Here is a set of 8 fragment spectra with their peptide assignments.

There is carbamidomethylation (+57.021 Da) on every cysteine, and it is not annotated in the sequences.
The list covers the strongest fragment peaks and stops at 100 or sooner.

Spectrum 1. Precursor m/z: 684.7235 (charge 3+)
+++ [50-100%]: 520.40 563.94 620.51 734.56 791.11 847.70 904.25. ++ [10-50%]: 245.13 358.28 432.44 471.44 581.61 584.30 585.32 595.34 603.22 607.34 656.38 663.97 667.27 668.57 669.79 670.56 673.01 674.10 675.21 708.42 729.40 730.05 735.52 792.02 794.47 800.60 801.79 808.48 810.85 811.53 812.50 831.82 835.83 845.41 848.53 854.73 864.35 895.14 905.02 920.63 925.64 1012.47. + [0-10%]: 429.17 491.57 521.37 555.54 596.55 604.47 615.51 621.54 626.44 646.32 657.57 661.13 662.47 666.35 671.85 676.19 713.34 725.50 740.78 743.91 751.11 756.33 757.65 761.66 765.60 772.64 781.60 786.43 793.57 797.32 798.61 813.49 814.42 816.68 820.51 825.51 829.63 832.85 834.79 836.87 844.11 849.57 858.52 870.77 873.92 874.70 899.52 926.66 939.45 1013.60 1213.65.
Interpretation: VLVTGAAGQIAYSLLYSVAR (high, 90%)
Monoisotopic mass: 2051.1415 Da | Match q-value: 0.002 | Measured neutral mass: 2051.149 Da
Annotated peaks:
432.44: y4
563.94: b12-H2O(2+)
595.34: y5
663.97: b14-H2O(2+)
673.01: b14(2+)
708.42: y6
729.40: b15(2+)
756.33: y14(2+)
797.32: b9
820.51: y16(2+)
854.73: b17(2+)
895.14: b18-H2O(2+)
904.25: b18(2+)
920.63: y18(2+)

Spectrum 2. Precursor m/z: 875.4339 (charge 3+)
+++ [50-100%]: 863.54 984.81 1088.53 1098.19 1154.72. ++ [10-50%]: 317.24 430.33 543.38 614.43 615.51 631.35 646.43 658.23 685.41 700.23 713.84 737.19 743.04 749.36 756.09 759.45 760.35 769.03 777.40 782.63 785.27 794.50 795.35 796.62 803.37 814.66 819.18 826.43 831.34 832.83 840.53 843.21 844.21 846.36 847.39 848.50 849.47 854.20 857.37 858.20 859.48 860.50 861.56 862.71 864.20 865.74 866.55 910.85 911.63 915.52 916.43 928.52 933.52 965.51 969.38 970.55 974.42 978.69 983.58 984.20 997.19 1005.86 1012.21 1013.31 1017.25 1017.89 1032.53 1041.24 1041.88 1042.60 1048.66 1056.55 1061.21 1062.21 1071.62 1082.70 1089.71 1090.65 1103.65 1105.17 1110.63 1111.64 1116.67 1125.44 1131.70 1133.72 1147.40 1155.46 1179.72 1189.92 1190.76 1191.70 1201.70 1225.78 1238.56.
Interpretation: MASLTSGFSGADIANICNEAALIAAR (very high, 99%)
Monoisotopic mass: 2623.2734 Da | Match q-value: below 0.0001 | Measured neutral mass: 2623.280 Da
Annotated peaks:
317.24: y3
430.33: y4
543.38: y5
614.43: y6
615.51: y6 13C
685.41: y7
769.03: b16(2+)
795.35: b8
814.66: y8
915.52: y18(2+)
928.52: y9
970.55: b19(2+)
1005.86: b20(2+)
1017.89: y20(2+)
1041.24: b21(2+)
1061.21: y21(2+)
1088.53: y10
1089.71: y10 13C
1098.19: b22(2+)
1111.64: y22(2+)
1125.44: b12
1154.72: b23(2+)
1201.70: y11
1225.78: b25(2+)
1238.56: b13

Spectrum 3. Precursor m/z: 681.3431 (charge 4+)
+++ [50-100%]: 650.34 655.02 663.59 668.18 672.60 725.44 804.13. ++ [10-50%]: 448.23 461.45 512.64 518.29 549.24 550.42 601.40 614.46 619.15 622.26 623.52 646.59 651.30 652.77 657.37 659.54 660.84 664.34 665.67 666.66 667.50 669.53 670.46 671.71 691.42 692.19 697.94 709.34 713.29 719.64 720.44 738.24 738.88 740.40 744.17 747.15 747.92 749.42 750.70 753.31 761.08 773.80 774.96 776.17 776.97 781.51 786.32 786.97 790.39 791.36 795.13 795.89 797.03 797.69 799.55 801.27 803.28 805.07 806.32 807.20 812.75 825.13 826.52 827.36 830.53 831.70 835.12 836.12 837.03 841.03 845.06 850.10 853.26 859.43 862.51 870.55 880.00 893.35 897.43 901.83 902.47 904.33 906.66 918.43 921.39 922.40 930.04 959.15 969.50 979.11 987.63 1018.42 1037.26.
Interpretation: LTTPTYGDLNHLISATMSGVTTCLR (very high, 99%)
Monoisotopic mass: 2721.3466 Da | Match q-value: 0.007 | Measured neutral mass: 2721.343 Da
Annotated peaks:
448.23: y3
549.24: y4
550.42: y4 13C
650.34: y5
651.30: y5 13C
655.02: b12-H2O(2+)
749.42: y6
799.55: b15(2+)
806.32: y7
841.03: b16-H2O(2+)
850.10: b16(2+)
893.35: y8
959.15: b18(2+)
987.63: b19(2+)
1037.26: b20(2+)

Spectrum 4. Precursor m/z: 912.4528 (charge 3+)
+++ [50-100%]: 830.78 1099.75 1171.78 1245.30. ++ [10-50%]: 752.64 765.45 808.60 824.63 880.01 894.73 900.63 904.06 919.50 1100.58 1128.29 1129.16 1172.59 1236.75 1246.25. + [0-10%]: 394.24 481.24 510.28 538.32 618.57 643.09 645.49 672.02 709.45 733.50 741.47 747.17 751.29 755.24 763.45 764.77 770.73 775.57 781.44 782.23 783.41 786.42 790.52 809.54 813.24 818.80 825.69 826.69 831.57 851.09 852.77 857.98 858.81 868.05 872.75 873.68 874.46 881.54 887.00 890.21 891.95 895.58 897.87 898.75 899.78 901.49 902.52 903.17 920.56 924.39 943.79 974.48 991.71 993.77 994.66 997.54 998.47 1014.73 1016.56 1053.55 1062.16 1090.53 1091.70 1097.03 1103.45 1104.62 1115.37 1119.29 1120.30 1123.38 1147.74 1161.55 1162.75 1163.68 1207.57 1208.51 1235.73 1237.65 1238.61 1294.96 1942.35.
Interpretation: VFFSGPNGNTVSPFHDIPLFANTEK (very high, 99%)
Monoisotopic mass: 2734.3391 Da | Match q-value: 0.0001 | Measured neutral mass: 2734.337 Da
Annotated peaks:
394.24: b3
481.24: b4
538.32: b5
709.45: y6
752.64: y21(3+)
808.60: y14(2+)
824.63: y23-H2O(3+)
830.78: y23(3+)
857.98: y15(2+)
919.50: y8
1099.75: y20(2+)
1128.29: y21(2+)
1147.74: y10
1171.78: y22(2+)
1207.57: b12
1208.51: b12 13C
1245.30: y23(2+)

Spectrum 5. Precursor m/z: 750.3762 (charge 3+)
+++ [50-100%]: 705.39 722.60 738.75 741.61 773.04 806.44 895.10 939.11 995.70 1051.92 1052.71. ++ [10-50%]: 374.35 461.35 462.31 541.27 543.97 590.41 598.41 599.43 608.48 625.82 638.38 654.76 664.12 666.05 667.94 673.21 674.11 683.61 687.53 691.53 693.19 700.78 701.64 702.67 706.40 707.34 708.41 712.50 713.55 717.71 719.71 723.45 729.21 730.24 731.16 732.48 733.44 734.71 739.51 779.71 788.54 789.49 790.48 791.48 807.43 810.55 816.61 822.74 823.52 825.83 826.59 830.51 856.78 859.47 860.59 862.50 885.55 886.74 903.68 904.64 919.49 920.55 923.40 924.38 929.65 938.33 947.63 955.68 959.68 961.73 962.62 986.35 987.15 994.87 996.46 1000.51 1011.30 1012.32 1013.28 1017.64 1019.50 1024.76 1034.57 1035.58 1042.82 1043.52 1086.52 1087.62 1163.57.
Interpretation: DLKPENLLYEDLTDESNLK (very high, 99%)
Monoisotopic mass: 2248.1111 Da | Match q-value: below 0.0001 | Measured neutral mass: 2248.107 Da
Annotated peaks:
374.35: y3
461.35: y4
543.97: b9(2+)
590.41: y5
608.48: b10(2+)
664.12: y11(2+)
666.05: b11(2+)
705.39: y6
722.60: b12(2+)
773.04: b13(2+)
806.44: y7
807.43: y7 13C
810.55: b7
830.51: b14(2+)
895.10: b15(2+)
919.49: y8
923.40: b8
924.38: b8 13C
995.70: b17(2+)
1011.30: y17(2+)
1034.57: y9
1035.58: y9 13C
1051.92: b18(2+)
1086.52: b9
1163.57: y10

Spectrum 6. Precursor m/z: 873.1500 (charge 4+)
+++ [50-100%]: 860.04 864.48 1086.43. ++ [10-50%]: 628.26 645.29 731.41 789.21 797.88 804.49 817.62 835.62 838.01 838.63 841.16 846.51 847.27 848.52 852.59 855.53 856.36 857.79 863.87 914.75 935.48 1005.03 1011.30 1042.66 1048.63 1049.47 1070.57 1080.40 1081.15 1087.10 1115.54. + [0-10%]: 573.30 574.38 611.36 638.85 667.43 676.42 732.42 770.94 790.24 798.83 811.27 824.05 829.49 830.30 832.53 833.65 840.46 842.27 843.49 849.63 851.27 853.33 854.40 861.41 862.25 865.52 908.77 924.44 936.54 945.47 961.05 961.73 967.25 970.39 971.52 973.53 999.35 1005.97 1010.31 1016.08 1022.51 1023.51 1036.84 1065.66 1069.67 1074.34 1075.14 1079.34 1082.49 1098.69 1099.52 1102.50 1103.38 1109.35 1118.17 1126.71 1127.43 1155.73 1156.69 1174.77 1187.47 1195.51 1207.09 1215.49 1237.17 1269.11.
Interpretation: KESESCDCLQGFQMTHSLGGGTGSGM[Oxidation]GTLLISK (very high, 98%)
Monoisotopic mass: 3488.5680 Da | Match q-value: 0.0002 | Measured neutral mass: 3488.571 Da
Annotated peaks:
573.30: y5
731.41: y7
732.42: y7 13C
935.48: y9
936.54: y9 13C
961.05: y20(2+) or b16-H2O(2+)
1022.51: y10
1048.63: b30(3+)
1086.43: b31(3+)
1098.69: y22(2+) or b19(2+)
1109.35: b9
1127.43: y23(2+) or b20(2+)
1155.73: b21(2+)

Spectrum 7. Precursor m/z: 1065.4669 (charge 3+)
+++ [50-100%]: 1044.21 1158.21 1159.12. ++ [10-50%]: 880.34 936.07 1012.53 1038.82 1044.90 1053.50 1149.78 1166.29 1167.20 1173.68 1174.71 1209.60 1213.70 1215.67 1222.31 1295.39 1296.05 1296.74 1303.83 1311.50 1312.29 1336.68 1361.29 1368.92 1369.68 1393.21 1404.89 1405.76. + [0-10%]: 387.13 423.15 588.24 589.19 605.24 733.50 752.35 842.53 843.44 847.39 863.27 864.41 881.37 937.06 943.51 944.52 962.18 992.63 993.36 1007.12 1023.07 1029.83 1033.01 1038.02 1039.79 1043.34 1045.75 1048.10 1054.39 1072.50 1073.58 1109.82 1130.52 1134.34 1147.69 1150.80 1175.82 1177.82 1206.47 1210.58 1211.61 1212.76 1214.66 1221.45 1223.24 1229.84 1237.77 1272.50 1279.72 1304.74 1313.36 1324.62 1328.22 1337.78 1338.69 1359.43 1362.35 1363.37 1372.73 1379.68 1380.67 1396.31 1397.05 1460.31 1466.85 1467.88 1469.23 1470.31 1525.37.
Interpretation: CPEAM[Oxidation]FQPSFLGMESSGIHETSYNSIMK (very high, 99%)
Monoisotopic mass: 3193.3865 Da | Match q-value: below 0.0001 | Measured neutral mass: 3193.379 Da
Annotated peaks:
387.13: b3
605.24: b5
752.35: b6
863.27: b7-NH3
880.34: b7
881.37: b7 13C
936.07: y17(2+)
943.51: y8
944.52: y8 13C
992.63: y18(2+)
1072.50: y9
1073.58: y9 13C
1158.21: y21(2+)
1209.60: y10
1210.58: y10 13C
1222.31: y22(2+)
1296.05: y23(2+)
1324.62: b11
1379.68: y12
1380.67: y12 13C
1404.89: y25(2+)
1466.85: y13
1469.23: y26(2+)

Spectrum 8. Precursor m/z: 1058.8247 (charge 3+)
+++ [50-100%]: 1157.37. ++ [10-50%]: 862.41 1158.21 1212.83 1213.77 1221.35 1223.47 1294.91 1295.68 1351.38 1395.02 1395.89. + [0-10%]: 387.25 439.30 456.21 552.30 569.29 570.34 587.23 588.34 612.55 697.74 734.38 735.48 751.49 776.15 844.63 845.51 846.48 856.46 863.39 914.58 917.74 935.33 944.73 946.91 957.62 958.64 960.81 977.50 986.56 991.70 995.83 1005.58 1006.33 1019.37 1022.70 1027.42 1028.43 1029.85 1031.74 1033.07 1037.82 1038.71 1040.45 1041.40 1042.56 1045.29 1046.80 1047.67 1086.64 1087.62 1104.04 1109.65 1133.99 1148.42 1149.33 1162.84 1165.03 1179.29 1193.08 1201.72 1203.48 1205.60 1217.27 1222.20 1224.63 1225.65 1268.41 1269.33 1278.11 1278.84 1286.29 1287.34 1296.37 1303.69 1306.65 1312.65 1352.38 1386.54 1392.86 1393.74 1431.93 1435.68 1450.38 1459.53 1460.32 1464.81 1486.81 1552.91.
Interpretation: CPESLFQPSFLGMESAGIHETTYNSIMK (very high, 99%)
Monoisotopic mass: 3173.4508 Da | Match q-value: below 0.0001 | Measured neutral mass: 3173.452 Da
Annotated peaks:
387.25: b3
587.23: b5
734.38: b6
735.48: b6 13C
856.46: y7
862.41: b7
863.39: b7 13C
957.62: y8
958.64: y8 13C
991.70: y18(2+)
1086.64: y9
1157.37: y21(2+)
1221.35: y22(2+)
1223.47: y10
1224.63: y10 13C
1294.91: y23(2+)
1306.65: b11
1351.38: y24(2+)
1395.02: y25(2+)
1464.81: y13

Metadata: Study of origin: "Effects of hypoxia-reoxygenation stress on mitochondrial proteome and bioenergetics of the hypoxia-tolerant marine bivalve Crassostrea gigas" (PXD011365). Sample species: Magallana gigas. Proteolytic enzyme: trypsin. Expect fragment mass errors of up to 0.5 m/z.